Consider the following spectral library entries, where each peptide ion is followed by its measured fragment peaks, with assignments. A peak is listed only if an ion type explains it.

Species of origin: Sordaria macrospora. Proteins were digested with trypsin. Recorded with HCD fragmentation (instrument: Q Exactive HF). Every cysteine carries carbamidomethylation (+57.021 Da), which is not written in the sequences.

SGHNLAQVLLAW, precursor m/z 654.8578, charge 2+
  (110.072,908) imm(H)
  (157.134,911) internal LA-28
  (159.092,3082) imm(W)
  (185.129,711) internal LA
  (205.098,9839) y1
  (213.162,868) internal VL
  (227.178,828) internal LL
  (276.135,6834) y2
  (282.121,894) b3
  (354.674,699) b7^2
  (396.164,1108) b4
  (481.252,732) a5
  (509.248,2568) b5
  (580.286,2440) b6
  (708.347,7348) b7
  (807.414,10000) b8
  (920.499,5618) b9
Estimated probability: 0.99

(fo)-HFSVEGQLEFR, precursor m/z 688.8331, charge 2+
  (110.072,6509) imm(H)
  (120.081,1606) imm(F)
  (138.067,914) a1
  (158.093,222) y1-17
  (166.061,10000) b1
  (175.120,1571) y1
  (186.087,172) internal GQ
  (285.135,1932) a2
  (295.118,1581) b2-18
  (305.159,180) y2-17
  (313.129,3406) b2
  (322.188,2434) y2
  (372.169,294) a3
  (382.151,3342) b3-18
  (400.162,1489) b3
  (451.227,282) y3
  (481.222,1472) b4-18
  (564.318,651) y4
  (692.363,206) y5
  (749.396,2773) y6
  (861.410,247) y7-17
  (878.437,3633) y7
  (977.506,2576) y8
  (1064.535,5493) y9
  (1211.599,1754) y10
Estimated probability: 0.90